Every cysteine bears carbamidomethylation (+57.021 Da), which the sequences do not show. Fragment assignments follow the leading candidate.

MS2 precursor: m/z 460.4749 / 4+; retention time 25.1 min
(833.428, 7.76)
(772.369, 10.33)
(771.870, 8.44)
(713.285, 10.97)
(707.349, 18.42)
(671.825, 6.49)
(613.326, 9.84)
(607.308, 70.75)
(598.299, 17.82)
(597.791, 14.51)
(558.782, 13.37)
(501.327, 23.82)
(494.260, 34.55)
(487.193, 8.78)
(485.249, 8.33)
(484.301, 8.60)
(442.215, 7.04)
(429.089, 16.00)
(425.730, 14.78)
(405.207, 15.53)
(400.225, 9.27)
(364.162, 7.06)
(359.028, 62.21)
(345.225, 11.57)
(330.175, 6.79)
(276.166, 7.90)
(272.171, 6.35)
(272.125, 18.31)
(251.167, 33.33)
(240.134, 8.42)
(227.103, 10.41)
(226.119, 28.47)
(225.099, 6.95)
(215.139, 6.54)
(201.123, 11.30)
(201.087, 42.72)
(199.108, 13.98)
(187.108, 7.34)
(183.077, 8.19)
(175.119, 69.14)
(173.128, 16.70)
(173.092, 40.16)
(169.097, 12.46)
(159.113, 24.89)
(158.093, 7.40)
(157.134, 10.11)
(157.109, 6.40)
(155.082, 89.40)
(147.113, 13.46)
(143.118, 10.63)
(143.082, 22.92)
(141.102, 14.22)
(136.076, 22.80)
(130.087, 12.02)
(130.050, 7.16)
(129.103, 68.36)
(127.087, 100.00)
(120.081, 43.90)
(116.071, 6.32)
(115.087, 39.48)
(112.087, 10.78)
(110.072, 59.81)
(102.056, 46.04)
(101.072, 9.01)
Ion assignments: 175.12 -> y1 +R; 501.33 -> y4 +GLR; 251.17 -> y4^2; 425.73 -> y7^2 +SFD; 494.26 -> y8^2 +H; 558.78 -> y9^2 +E; 607.31 -> y10^2 +P; 405.21 -> y10^3; 671.83 -> y11^2 +E; 707.35 -> y12^2 +A; 771.87 -> y13^2 +E; 155.08 -> b2 +GP; 226.12 -> b3 +A; 157.11 -> y1-18; 158.09 -> y1-17; 484.30 -> y4-17; 833.43 -> y7-17; 485.25 -> y8-18^2; 598.30 -> y10-18^2; 127.09 -> a2; 115.09 -> int(AA-28); 141.10 -> int(PA-28); 143.08 -> int(AA); 169.10 -> int(PA); 173.09 -> int(AE-28); 183.08 -> int(AE-18); 199.11 -> int(EP-28); 201.09 -> int(AE); 225.10 -> int(HS); 227.10 -> int(EP); 240.13 -> int(PAA); 272.13 -> int(AAE); 364.16 -> int(PEH); 487.19 -> int(HSFD); 713.29 -> int(PEHSFD); 102.06 -> imm(E); 110.07 -> imm(H); 112.09 -> imm(R-17); 120.08 -> imm(F); 772.37 -> y13^2+i
Possible sequences:
* GPAAEAEPEHSFDGLRR 99%
PTMs: none
Formula: C78H119N25O27
Bond coverage: 11 of 16
Taxon: Homo sapiens
Precursor neutral mass: 1837.870 Da
Order not fixed by the main ion series: G1-P2, S11-D13, G14-R16

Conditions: The sample was sourced from Homo sapiens. The sample: material: peripheral blood mononuclear cells; treatment: untreated control; extract: nuclear proteins; method: Q Exactive LC-MS/MS. Tandem mass spectra were obtained by HCD.